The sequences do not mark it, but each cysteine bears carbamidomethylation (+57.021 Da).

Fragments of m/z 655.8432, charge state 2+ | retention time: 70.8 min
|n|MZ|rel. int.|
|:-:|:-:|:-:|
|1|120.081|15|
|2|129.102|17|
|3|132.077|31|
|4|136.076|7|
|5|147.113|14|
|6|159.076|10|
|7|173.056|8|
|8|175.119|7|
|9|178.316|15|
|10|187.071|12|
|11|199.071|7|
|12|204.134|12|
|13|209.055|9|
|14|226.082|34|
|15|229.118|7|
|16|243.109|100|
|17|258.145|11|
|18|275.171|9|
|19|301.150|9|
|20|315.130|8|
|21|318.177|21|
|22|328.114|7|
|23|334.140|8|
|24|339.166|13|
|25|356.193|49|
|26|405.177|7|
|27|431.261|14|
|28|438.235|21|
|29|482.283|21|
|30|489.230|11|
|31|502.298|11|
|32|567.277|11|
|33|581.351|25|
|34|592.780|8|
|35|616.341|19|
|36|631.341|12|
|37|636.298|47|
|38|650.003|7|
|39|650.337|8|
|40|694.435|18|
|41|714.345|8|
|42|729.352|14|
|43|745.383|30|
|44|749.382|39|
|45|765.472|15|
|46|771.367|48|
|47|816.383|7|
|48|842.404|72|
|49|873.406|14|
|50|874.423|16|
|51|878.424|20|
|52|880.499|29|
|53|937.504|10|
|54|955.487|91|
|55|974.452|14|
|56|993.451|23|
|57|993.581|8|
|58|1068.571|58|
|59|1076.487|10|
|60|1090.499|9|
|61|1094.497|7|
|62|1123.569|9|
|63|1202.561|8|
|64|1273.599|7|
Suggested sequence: NQILAGFEYQK
Estimated probability: 90%
Not ruled out: NQLLAGFEYQK, 10%
The I/L forms fit the peaks equally well.
Modified residues: none
Elemental formula: C60H91N15O18
Monoisotopic mass: 1309.6667 Da
Precursor error: +4.0 ppm
Intensity explained: 48%
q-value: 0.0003
Order taken from the database: N1-Q2
What each peak is under the best match: y1 (147.113), y2 (275.171), y3 (438.235), y4 (567.277), y5 (714.345), y6 (771.367), y7 (842.404), y8 (955.487), y9 (1068.571), b2 (243.109), b3 (356.193), y1-H2O (129.102), y2-NH3 (258.145), b2-NH3 (226.082), b3-NH3 (339.166), int(GFE) (334.140), int(AGFE) (405.177), imm F (120.081), imm Y (136.076)
Looks chimeric with: RVETNESGTLDALVGHIR, 3+, precursor 656.35. Ions: y1 (175.119), y4 (482.283), y5 (581.351), y6 (694.435), b6 (729.352), y7 (765.472), b7 (816.383), b8 (873.406), y8 (880.499), b9 (974.452), y9 (993.581), b11 (1202.561), b12 (1273.599)

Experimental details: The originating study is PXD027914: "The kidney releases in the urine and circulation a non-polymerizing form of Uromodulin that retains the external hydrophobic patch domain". Conditions of this sample: organism: Homo sapiens; method: Orbitrap Fusion Lumos, trypsin digest, EThcD. Digestion enzyme: trypsin. Precursor fragmentation: HCD.